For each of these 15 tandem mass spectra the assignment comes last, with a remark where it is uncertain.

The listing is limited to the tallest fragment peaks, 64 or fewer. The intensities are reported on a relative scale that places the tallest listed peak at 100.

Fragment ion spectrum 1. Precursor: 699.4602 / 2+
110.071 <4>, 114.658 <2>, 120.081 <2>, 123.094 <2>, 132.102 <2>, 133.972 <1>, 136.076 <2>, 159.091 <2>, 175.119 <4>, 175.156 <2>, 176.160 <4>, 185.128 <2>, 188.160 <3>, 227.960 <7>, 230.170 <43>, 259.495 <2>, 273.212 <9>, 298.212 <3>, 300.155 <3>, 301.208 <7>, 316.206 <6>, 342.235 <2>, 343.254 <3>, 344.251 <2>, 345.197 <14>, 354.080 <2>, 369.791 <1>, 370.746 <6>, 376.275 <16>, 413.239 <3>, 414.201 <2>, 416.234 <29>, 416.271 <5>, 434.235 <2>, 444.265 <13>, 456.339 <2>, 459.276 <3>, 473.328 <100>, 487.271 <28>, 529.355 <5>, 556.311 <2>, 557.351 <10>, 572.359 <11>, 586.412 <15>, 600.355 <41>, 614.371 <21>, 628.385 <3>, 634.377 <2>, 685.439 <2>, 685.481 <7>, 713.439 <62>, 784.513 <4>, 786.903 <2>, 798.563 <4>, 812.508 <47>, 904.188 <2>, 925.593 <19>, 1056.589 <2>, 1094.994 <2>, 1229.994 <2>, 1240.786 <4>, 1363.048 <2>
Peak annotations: 376.275 -> y1; 473.328 -> y2; 586.412 -> y3; 685.481 -> y4; 798.563 -> y5; 301.208 -> b1; 416.234 -> b2; 487.271 -> b3; 600.355 -> b4; 713.439 -> b5; 812.508 -> b6; 925.593 -> b7; 273.212 -> a1; 459.276 -> a3; 572.359 -> a4; 685.439 -> a5; 784.513 -> a6; 185.128 -> int. AL; 298.212 -> int. ALL; 300.155 -> int. DAL; 413.239 -> int. DALL; 230.170 -> whole tag
Potential peptides: {"[TMT6plex]-ADALLVIPK[TMT6plex]": 0.99}
Backbone bonds with an ion: 8 of 8

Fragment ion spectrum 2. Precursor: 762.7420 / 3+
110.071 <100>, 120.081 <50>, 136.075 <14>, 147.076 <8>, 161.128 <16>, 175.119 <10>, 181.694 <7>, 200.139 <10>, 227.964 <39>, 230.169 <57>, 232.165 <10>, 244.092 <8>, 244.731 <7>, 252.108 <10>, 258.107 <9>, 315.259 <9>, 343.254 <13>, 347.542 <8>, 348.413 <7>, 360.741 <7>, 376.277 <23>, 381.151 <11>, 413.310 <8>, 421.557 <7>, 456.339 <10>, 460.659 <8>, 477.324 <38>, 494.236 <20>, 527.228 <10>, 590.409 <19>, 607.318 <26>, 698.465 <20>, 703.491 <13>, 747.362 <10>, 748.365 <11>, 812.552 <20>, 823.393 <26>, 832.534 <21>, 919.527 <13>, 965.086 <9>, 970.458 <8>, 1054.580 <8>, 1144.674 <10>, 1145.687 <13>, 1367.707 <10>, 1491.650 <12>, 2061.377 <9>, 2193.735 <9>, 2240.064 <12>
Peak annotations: 376.277 -> y1; 477.324 -> y2; 590.409 -> y3; 703.491 -> y4; 832.534 -> y5; 252.108 -> b2; 381.151 -> b3; 494.236 -> b4; 607.318 -> b5; 823.393 -> b7; 970.458 -> b8; 244.092 -> int. NE; 258.107 -> int. QE; 110.071 -> H immonium; 120.081 -> F immonium; 230.169 -> whole tag
Potential peptides: {"HNEIITDFQEQVEILTK[TMT6plex]": 0.99}
Backbone bonds with an ion: 11 of 16

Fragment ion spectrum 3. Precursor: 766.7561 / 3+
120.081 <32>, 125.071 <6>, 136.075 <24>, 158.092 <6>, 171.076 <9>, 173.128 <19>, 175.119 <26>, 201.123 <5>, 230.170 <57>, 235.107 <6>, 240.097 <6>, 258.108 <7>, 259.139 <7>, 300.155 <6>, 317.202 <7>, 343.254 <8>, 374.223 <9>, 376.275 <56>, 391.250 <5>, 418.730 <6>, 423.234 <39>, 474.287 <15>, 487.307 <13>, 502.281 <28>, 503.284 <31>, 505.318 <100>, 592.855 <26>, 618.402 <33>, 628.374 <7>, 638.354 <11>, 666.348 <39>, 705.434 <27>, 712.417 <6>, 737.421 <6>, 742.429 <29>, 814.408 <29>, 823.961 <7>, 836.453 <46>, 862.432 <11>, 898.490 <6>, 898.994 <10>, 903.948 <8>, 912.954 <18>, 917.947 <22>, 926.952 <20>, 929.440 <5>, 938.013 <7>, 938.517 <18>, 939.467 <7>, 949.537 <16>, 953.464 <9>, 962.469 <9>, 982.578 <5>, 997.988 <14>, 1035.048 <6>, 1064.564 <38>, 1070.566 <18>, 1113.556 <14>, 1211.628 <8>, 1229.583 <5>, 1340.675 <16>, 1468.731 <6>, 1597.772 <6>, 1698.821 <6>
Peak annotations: 175.119 -> y1; 423.234 -> y3; 814.408 -> y6; 929.440 -> y7; 1113.556 -> y9; 898.490 -> y13++; 317.202 -> b1; 374.223 -> b2; 502.281 -> b3; 712.417 -> b5; 592.855 -> b7++; 628.374 -> b8++; 742.429 -> b10++; 823.961 -> b11++; 938.013 -> b13++; 158.092 -> y1-NH3; 259.139 -> y2-NH3; 474.287 -> a3; 300.155 -> int. DAL; 120.081 -> F immonium; 136.075 -> Y immonium; 230.170 -> whole tag; 503.284 -> b3 M+1; 898.994 -> y13++ M+1; 938.517 -> b13++ M+1
Potential peptides: {"[TMT6plex]-SGQPIK[TMT6plex]DALDYIDFTR at M+1": 0.99}
Backbone bonds with an ion: 11 of 15

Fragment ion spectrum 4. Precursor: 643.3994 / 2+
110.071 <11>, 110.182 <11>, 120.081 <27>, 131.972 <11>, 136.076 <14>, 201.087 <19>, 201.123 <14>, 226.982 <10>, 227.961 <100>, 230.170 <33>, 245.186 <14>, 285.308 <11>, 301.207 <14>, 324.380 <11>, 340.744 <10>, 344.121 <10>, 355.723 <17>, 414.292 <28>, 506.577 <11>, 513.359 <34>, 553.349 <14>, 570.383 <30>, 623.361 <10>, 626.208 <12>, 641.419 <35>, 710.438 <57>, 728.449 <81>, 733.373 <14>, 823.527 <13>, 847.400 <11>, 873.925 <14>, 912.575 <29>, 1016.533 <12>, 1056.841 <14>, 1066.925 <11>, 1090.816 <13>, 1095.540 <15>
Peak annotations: 245.186 -> y2; 301.207 -> b1; 414.292 -> b2; 513.359 -> b3; 570.383 -> b4; 641.419 -> b5; 728.449 -> b6; 912.575 -> b8; 710.438 -> b6-H2O; 823.527 -> b7-H2O; 201.087 -> int. AE; 201.123 -> int. SL; 230.170 -> whole tag
Potential peptides: {"[TMT6plex]-AIVGASLAEIL": 0.99}
Backbone bonds with an ion: 8 of 10

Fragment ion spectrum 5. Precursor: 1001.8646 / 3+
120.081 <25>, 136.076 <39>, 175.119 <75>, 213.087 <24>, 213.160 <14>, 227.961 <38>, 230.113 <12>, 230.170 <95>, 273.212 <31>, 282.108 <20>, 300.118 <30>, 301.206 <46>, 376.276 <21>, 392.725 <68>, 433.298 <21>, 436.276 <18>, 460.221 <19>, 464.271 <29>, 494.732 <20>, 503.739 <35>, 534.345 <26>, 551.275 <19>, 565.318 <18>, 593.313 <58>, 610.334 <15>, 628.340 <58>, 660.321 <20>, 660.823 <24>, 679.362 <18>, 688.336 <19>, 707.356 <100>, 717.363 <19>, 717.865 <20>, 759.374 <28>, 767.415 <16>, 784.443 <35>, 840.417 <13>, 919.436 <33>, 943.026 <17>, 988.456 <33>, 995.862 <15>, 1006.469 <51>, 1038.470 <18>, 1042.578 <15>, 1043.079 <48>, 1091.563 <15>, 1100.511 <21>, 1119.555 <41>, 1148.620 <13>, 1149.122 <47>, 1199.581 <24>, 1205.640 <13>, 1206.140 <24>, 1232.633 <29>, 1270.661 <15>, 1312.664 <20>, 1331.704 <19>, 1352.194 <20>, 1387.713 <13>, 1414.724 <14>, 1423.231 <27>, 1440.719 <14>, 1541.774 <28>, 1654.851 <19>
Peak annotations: 175.119 -> y1; 628.340 -> y5; 784.443 -> y6; 392.725 -> y6++; 1042.578 -> y18++; 1148.620 -> y20++; 1205.640 -> y21++; 301.206 -> b1; 464.271 -> b2; 593.313 -> b3; 707.356 -> b4; 919.436 -> b6; 1006.469 -> b7; 1119.555 -> b8; 1232.633 -> b9; 1331.704 -> b10; 610.334 -> y5-H2O; 767.415 -> y6-NH3; 1100.511 -> y9-NH3; 1199.581 -> y10-NH3; 1312.664 -> y11-NH3; 1440.719 -> y12-NH3; 1541.774 -> y13-NH3; 1654.851 -> y14-NH3; 988.456 -> b7-H2O; 273.212 -> a1; 436.276 -> a2; 565.318 -> a3; 679.362 -> a4; 1091.563 -> a8; 995.862 -> precursor-NH3+++; 213.087 -> int. PD; 213.160 -> int. LV; 230.113 -> int. TQ; 282.108 -> int. PDS-H2O; 300.118 -> int. PDS; 136.076 -> Y immonium; 230.170 -> whole tag; 1043.079 -> y18++ M+1; 1149.122 -> y20++ M+1; 1206.140 -> y21++ M+1
Potential peptides: {"[TMT6plex]-AYENPDSLLVLTQIVMSDRPVQER at M+1": 0.99}
Backbone bonds with an ion: 12 of 23

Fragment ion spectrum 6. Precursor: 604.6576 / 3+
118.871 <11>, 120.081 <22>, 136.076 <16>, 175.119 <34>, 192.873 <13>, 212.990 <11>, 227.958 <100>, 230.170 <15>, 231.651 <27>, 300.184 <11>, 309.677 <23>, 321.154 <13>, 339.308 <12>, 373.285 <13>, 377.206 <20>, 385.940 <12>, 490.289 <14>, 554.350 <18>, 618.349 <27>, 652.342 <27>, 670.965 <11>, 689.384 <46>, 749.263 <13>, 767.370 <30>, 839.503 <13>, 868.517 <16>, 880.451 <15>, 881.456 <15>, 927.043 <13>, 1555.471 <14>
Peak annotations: 175.119 -> y1; 652.342 -> y5; 767.370 -> y6; 880.451 -> y7; 377.206 -> b1; 490.289 -> b2; 618.349 -> b3; 689.384 -> b4; 321.154 -> y2-NH3; 554.350 -> b3-CH4SO; 136.076 -> Y immonium; 230.170 -> whole tag; 881.456 -> y7 M+1
Potential peptides: {"[TMT6plex]-M[Oxidation]IQALELDSNLYR at M+1": 0.99}
Backbone bonds with an ion: 8 of 12

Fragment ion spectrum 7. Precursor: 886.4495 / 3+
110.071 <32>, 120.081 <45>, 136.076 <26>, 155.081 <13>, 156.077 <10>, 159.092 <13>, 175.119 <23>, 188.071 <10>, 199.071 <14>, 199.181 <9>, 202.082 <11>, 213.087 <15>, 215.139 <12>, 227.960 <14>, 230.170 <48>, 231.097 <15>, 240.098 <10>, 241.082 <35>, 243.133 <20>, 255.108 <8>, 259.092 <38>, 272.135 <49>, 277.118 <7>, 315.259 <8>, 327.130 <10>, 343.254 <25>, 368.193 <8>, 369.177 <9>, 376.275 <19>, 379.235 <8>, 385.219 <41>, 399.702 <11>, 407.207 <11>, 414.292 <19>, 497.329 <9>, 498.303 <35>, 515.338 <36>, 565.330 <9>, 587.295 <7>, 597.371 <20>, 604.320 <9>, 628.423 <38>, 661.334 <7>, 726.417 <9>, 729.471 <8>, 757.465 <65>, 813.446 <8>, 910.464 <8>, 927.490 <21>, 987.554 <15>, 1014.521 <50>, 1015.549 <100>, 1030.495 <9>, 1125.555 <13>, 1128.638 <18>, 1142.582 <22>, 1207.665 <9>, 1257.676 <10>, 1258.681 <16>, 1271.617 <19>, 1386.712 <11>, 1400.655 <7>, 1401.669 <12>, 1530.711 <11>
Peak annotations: 175.119 -> y1; 272.135 -> y2; 385.219 -> y3; 498.303 -> y4; 597.371 -> y5; 726.417 -> y6; 813.446 -> y7; 927.490 -> y8; 1014.521 -> y9; 1142.582 -> y10; 1271.617 -> y11; 1400.655 -> y12; 343.254 -> b1; 414.292 -> b2; 515.338 -> b3; 628.423 -> b4; 757.465 -> b5; 1015.549 -> b7; 1128.638 -> b8; 1257.676 -> b9; 1386.712 -> b10; 255.108 -> y2-NH3; 368.193 -> y3-NH3; 910.464 -> y8-NH3; 1125.555 -> y10-NH3; 497.329 -> b3-H2O; 315.259 -> a1; 729.471 -> a5; 987.554 -> a7; 202.082 -> int. SN; 215.139 -> int. TL; 231.097 -> int. EE-CO; 241.082 -> int. EE-H2O; 243.133 -> int. LE; 259.092 -> int. EE; 230.170 -> whole tag; 1401.669 -> y12 M+1
Potential peptides: {"[TMT6plex]-IATLEEELEEEQSNSEVLLD[Dehydrated]R": 0.90}
Backbone bonds with an ion: 19 of 20

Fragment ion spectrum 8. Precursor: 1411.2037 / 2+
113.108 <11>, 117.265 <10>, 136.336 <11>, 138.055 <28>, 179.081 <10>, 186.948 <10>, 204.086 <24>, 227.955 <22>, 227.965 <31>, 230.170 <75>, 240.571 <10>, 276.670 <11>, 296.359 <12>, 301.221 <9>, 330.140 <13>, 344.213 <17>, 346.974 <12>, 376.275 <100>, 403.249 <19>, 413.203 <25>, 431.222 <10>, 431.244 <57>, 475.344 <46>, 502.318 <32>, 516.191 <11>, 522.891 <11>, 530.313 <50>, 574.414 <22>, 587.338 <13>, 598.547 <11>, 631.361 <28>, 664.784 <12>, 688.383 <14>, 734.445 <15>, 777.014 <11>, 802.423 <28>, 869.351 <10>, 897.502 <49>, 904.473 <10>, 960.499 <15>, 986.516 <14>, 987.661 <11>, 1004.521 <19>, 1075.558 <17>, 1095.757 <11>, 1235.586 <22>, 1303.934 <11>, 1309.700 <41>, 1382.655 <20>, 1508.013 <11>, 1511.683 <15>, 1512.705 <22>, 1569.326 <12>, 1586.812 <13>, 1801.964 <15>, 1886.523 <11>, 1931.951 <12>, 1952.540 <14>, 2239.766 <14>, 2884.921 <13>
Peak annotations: 376.275 -> y1; 475.344 -> y2; 574.414 -> y3; 734.445 -> y4; 897.502 -> y5; 1309.700 -> y9; 344.213 -> b1; 431.244 -> b2; 530.313 -> b3; 631.361 -> b4; 688.383 -> b5; 802.423 -> b6; 1004.521 -> b8; 1075.558 -> b9; 1235.586 -> b10; 1382.655 -> b11; 986.516 -> b8-H2O; 403.249 -> a2; 502.318 -> a3; 413.203 -> int. PSLD; 230.170 -> whole tag
Potential peptides: {"[TMT6plex]-NSVTGNTTAC[Carbamidomethyl]FEPSLDYC[Carbamidomethyl]VVK[TMT6plex] at M+1": 0.99}
Backbone bonds with an ion: 16 of 20

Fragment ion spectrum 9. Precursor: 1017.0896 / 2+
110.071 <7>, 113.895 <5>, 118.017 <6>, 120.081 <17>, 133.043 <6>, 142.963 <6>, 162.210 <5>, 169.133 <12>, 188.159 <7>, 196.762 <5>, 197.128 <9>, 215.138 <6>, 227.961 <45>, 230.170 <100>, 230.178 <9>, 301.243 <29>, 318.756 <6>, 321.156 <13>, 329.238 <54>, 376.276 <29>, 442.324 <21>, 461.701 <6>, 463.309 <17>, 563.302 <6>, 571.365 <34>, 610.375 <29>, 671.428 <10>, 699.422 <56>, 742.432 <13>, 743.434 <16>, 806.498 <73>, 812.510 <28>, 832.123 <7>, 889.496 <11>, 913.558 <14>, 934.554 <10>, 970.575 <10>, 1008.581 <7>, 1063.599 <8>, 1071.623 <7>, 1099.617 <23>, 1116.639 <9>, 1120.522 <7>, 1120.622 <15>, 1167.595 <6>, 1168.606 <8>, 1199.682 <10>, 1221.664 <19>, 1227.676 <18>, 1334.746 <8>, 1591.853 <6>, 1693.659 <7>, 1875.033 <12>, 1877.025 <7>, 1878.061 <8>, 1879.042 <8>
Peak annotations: 376.276 -> y1; 463.309 -> y2; 610.375 -> y3; 806.498 -> y5; 934.554 -> y6; 1063.599 -> y7; 1120.622 -> y8; 1221.664 -> y9; 1334.746 -> y10; 1591.853 -> y12; 329.238 -> b1; 442.324 -> b2; 571.365 -> b3; 699.422 -> b4; 812.510 -> b5; 913.558 -> b6; 970.575 -> b7; 1099.617 -> b8; 1227.676 -> b9; 301.243 -> a1; 671.428 -> a4; 1071.623 -> a8; 1199.682 -> a9; 1008.581 -> precursor-NH3++; 169.133 -> int. PV-CO; 197.128 -> int. PV; 215.138 -> int. LT; 120.081 -> F immonium; 230.170 -> whole tag
Potential peptides: {"[TMT6plex]-VLEQLTGQ[Deamidated]QPVFSK[TMT6plex]": 0.99}
Backbone bonds with an ion: 12 of 13

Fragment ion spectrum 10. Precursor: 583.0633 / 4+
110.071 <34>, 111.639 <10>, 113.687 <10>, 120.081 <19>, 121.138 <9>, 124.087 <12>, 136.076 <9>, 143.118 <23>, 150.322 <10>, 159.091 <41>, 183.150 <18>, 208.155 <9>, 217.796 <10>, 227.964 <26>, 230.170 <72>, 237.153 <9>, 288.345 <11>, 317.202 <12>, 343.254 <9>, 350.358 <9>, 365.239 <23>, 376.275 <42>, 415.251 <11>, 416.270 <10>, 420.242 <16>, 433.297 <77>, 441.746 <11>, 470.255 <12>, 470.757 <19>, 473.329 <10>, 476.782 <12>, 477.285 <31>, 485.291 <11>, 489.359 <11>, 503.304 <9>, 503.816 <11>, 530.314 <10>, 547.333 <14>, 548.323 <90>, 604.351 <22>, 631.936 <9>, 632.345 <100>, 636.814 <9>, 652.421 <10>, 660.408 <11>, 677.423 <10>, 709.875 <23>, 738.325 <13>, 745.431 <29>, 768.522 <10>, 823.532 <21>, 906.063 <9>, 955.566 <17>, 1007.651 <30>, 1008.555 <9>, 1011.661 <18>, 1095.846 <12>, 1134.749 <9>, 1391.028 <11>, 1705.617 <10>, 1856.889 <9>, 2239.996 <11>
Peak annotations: 376.275 -> y1; 433.297 -> y2; 548.323 -> y3; 317.202 -> b1; 416.270 -> b2; 503.304 -> b3; 632.345 -> b4; 745.431 -> b5; 955.566 -> b7; 530.314 -> y3-H2O; 485.291 -> b3-H2O; 604.351 -> a4; 738.325 -> int. PIM[Oxidation]HQD; 110.071 -> H immonium; 159.091 -> W immonium; 230.170 -> whole tag
Potential peptides: {"[TMT6plex]-SVSELPIM[Oxidation]HQDWLN[Deamidated]GK[TMT6plex]": 0.85}
Backbone bonds with an ion: 9 of 15

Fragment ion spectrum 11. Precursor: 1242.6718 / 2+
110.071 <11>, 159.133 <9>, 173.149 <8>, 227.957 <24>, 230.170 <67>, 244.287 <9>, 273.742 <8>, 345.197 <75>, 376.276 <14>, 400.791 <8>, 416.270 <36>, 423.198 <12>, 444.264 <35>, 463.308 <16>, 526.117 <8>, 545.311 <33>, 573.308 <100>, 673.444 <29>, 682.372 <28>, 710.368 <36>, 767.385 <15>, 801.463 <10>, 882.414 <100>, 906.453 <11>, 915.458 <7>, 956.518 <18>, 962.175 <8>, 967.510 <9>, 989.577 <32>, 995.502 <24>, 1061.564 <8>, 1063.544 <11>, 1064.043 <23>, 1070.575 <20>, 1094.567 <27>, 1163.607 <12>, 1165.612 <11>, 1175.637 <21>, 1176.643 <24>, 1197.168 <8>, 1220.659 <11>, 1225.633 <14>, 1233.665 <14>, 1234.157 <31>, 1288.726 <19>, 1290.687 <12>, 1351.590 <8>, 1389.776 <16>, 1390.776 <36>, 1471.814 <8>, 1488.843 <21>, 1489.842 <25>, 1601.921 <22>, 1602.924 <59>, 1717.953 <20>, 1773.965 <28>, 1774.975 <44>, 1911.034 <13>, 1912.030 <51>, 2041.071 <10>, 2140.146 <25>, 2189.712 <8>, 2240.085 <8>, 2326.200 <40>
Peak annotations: 376.276 -> y1; 463.308 -> y2; 673.444 -> y4; 989.577 -> y6; 1175.637 -> y8; 1288.726 -> y9; 1389.776 -> y10; 1488.843 -> y11; 1601.921 -> y12; 801.463 -> y12++; 1773.965 -> y14; 1911.034 -> y15; 345.197 -> b1; 444.264 -> b2; 573.308 -> b3; 710.368 -> b4; 767.385 -> b5; 882.414 -> b6; 995.502 -> b7; 1094.567 -> b8; 1471.814 -> y11-NH3; 1061.564 -> y17-NH3++; 1290.687 -> b10-H2O; 416.270 -> a2; 545.311 -> a3; 682.372 -> a4; 967.510 -> a7; 1233.665 -> precursor-NH3++; 423.198 -> int. VEHG; 110.071 -> H immonium; 230.170 -> whole tag; 1176.643 -> y8 M+1; 1234.157 -> precursor-NH3++ M+1; 1390.776 -> y10 M+1; 1489.842 -> y11 M+1; 1602.924 -> y12 M+1; 1774.975 -> y14 M+1; 1912.030 -> y15 M+1
Potential peptides: {"[TMT6plex]-DVEHGDIVTIGEC[Carbamidomethyl]RPLSK[TMT6plex] at M+1": 0.99}
Backbone bonds with an ion: 14 of 17

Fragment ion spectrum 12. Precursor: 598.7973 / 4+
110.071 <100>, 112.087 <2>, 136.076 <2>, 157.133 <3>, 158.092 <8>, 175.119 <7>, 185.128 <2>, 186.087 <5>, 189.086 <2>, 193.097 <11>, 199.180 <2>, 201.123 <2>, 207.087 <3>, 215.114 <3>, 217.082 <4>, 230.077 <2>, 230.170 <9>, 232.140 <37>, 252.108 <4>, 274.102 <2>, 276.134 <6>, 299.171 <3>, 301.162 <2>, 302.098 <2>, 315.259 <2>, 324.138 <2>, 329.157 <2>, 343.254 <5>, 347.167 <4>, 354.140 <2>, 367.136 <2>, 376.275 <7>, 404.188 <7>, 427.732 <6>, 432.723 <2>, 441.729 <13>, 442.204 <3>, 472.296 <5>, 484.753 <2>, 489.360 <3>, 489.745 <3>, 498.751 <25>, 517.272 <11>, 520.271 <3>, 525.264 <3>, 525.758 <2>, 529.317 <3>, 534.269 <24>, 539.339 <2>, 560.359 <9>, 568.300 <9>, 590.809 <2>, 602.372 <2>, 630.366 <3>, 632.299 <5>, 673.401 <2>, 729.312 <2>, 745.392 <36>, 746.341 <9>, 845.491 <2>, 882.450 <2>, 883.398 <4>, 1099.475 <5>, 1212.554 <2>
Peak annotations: 175.119 -> y1; 232.140 -> y2; 347.167 -> y3; 404.188 -> y4; 517.272 -> y5; 632.299 -> y6; 746.341 -> y7; 883.398 -> y8; 442.204 -> y8++; 1099.475 -> y10; 1212.554 -> y11; 343.254 -> b1; 472.296 -> b2; 529.317 -> b3; 630.366 -> b4; 745.392 -> b5; 882.450 -> b6; 441.729 -> b6++; 498.751 -> b7++; 534.269 -> b8++; 590.809 -> b9++; 158.092 -> y1-NH3; 215.114 -> y2-NH3; 329.157 -> y3-H2O; 729.312 -> y7-NH3; 432.723 -> b6-H2O++; 489.745 -> b7-H2O++; 525.264 -> b8-H2O++; 525.758 -> b8-NH3++; 315.259 -> a1; 602.372 -> a4; 157.133 -> int. AI-CO; 185.128 -> int. AI; 186.087 -> int. NA; 189.086 -> int. TD-CO; 201.123 -> int. IS; 217.082 -> int. TD; 230.077 -> int. ND; 252.108 -> int. HN; 274.102 -> int. GTD; 299.171 -> int. NAI; 354.140 -> int. TDH; 367.136 -> int. DHN; 110.071 -> H immonium; 112.087 -> R-NH3 immonium; 230.170 -> whole tag
Potential peptides: {"[TMT6plex]-IEGTDHNAIISEHNDLGN[Deamidated]GR": 0.99}
Backbone bonds with an ion: 18 of 19

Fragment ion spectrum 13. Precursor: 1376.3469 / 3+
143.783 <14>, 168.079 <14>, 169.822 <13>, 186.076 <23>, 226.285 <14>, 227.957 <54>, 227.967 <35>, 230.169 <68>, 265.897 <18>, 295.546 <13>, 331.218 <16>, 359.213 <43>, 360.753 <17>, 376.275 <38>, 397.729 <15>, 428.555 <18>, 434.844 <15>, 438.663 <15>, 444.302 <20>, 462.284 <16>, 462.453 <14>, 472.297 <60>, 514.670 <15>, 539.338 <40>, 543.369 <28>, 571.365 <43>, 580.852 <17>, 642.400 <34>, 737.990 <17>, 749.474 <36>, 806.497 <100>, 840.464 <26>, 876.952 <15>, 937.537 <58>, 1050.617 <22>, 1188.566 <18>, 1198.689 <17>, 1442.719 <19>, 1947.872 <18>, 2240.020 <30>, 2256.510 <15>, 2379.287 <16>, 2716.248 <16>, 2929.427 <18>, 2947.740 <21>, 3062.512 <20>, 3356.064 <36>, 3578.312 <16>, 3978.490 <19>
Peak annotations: 376.275 -> y1; 539.338 -> y2; 749.474 -> y4; 806.497 -> y5; 937.537 -> y6; 1050.617 -> y7; 359.213 -> b1; 472.297 -> b2; 571.365 -> b3; 642.400 -> b4; 840.464 -> b6-CH4SO; 331.218 -> a1; 444.302 -> a2; 543.369 -> a3; 230.169 -> whole tag
Potential peptides: {"[TMT6plex]-ELVAM[Oxidation]DGVDNSEITLIDSNGC[Carbamidomethyl]PTDHFIMGPIYK[TMT6plex] at M+1": 0.75, "[TMT6plex]-ELVAM[Oxidation]DGVDNSEITLIDSN[Deamidated]GC[Carbamidomethyl]PTDHFIMGPIYK[TMT6plex]": 0.05}
A deamidated peptide is hard to tell from a heavier isotope of the unmodified one.

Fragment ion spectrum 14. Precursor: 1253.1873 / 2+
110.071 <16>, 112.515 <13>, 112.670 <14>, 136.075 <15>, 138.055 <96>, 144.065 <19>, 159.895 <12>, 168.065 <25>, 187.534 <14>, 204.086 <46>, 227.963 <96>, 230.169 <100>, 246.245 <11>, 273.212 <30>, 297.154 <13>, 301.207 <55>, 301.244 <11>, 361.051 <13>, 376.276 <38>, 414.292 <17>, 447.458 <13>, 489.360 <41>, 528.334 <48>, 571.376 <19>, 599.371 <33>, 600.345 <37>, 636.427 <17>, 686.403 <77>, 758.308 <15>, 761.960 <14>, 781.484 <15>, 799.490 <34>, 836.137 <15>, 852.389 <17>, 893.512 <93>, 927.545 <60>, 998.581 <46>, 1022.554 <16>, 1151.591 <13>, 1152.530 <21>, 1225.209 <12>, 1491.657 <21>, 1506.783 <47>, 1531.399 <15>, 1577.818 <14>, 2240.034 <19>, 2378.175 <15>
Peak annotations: 376.276 -> y1; 489.360 -> y2; 636.427 -> y3; 893.512 -> y5; 1022.554 -> y6; 1151.591 -> y7; 301.207 -> b1; 414.292 -> b2; 528.334 -> b3; 599.371 -> b4; 686.403 -> b5; 799.490 -> b6; 927.545 -> b7; 998.581 -> b8; 273.212 -> a1; 571.376 -> a4; 297.154 -> int. QAP; 230.169 -> whole tag
Potential peptides: {"[TMT6plex]-ALNASIQAPSGLEEPC[Carbamidomethyl]FLK[TMT6plex] at M+2": 0.99}
Backbone bonds with an ion: 14 of 18

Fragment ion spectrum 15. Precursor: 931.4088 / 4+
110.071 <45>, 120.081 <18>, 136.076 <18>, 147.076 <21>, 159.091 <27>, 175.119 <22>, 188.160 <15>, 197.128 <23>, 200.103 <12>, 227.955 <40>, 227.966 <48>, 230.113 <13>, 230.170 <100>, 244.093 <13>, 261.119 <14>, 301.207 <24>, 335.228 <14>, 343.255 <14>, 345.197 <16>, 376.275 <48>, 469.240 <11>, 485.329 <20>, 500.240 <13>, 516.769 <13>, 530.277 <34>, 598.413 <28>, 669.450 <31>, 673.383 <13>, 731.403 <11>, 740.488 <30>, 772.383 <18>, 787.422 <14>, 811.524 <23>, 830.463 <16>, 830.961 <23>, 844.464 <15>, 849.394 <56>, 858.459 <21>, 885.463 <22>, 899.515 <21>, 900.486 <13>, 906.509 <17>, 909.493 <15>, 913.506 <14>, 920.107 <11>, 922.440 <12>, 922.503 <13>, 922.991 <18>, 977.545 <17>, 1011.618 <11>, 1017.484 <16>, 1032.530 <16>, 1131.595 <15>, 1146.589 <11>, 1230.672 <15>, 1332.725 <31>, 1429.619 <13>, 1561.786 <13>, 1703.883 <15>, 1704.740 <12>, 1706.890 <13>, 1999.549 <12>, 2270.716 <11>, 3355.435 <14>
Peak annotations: 147.076 -> y1; 261.119 -> y2; 301.207 -> b1; 485.329 -> b3; 598.413 -> b4; 669.450 -> b5; 740.488 -> b6; 811.524 -> b7; 244.093 -> y2-NH3; 110.071 -> H immonium; 230.170 -> whole tag
Potential peptides: {"[TMT6plex]-AALLAAAAQ[Deamidated]QQHQQLEEQHDDDDGDGDDDENQ at M+2": 0.40, "[TMT6plex]-AALLAAAAQQQHQQLEEQHDDDDGDGDDDENQ at M+3": 0.35}
A deamidated peptide is hard to tell from a heavier isotope of the unmodified one.

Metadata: This sample is of Drosophila melanogaster origin. Sample conditions: material: embryos; time: 18-24 h after egg laying; extract: anti-HA immunoprecipitation; mixed conditions: BRWD3-HA IP and Oregon-R control IP, 3 replicates each. Proteolysis: trypsin. Setup: Orbitrap Fusion, HCD.